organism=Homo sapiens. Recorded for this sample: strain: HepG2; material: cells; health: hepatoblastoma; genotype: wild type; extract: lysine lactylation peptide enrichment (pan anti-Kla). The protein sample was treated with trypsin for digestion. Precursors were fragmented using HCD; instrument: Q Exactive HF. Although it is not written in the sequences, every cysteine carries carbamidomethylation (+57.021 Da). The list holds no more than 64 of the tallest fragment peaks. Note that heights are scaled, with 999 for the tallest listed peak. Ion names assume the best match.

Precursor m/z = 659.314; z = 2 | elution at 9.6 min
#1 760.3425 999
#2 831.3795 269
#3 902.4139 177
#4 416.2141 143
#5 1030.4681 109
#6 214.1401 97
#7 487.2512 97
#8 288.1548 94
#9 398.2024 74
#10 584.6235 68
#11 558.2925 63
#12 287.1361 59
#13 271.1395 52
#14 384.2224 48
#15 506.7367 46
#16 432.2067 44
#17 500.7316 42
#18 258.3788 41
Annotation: y3 +PCR = 432.2067, y7 = 760.3425, y8 +A = 831.3795, y9 +A = 902.4139, y10 +Q = 1030.4681, b2 +K(+72.02)S = 288.1548, b3 +Q = 416.2141, b4 +A = 487.2512, b5 +A = 558.2925, y10-H2O^2 = 506.7367, b3-H2O = 398.2024, QAA internal = 271.1395, SQA internal = 287.1361
Top candidate: K(+72.02)SQAAPGSSPCR
Chance of being right: 40%